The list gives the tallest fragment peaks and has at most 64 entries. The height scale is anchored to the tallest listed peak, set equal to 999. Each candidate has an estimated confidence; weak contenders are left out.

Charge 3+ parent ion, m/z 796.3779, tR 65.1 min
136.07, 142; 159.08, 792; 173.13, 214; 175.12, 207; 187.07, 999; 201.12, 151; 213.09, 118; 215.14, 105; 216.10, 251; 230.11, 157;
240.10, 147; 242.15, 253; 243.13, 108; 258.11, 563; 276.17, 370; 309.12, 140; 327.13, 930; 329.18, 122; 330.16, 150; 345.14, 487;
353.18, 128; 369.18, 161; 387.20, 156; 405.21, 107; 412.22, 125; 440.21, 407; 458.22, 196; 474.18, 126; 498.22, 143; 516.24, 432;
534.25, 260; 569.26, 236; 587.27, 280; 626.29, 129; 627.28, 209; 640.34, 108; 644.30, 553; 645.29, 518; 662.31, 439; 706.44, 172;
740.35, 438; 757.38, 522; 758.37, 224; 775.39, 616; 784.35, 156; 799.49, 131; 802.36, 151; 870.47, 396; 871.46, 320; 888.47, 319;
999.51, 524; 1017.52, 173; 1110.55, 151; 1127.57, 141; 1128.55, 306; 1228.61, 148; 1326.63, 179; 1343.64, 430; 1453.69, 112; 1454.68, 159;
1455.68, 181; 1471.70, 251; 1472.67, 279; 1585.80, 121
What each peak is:
- 159.08: a2
- 173.13: internal SL-CO
- 175.12: y1
- 187.07: b2
- 201.12: internal SL
- 215.14: internal LE-CO
- 216.10: internal SQ
- 230.11: a3
- 240.10: b3-H2O
- 242.15: internal QL
- 243.13: internal LE
- 258.11: b3
- 276.17: y2
- 327.13: b4-H2O
- 329.18: internal SQL
- 330.16: internal SLE
- 345.14: b4
- 353.18: internal QLQ[Ammonia-loss]
- 387.20: y3-H2O
- 405.21: y3
- 440.21: b5-H2O
- 458.22: b5
- 474.18: internal DTQE
- 516.24: y4-H2O
- 534.25: y4
- 569.26: b6-H2O
- 587.27: b6
- 644.30: y5-H2O
- 645.29: y5-NH3
- 662.31: y5
- 757.38: y6-H2O
- 758.37: y6-NH3
- 775.39: y6
- 784.35: b8-H2O
- 802.36: b8
- 870.47: y7-H2O
- 871.46: y7-NH3
- 888.47: y7
- 999.51: y8-H2O
- 1017.52: y8
- 1127.57: y9-H2O
- 1128.55: y9-NH3
- 1228.61: y10-H2O
- 1343.64: y11-H2O
- 1454.68: y12-H2O
- 1455.68: y12-NH3
- 1472.67: y12
Proposed sequence: DAASLESQLQ[Ammonia-loss]DTQELLQEETR
Estimated confidence: 0.40
Also possible: DAASLESQLQDTQ[Ammonia-loss]ELLQEETR, probability 0.30
Measured neutral mass: 2386.112 Da

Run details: Digestion enzyme: trypsin. Instrument: Orbitrap Fusion Lumos, HCD.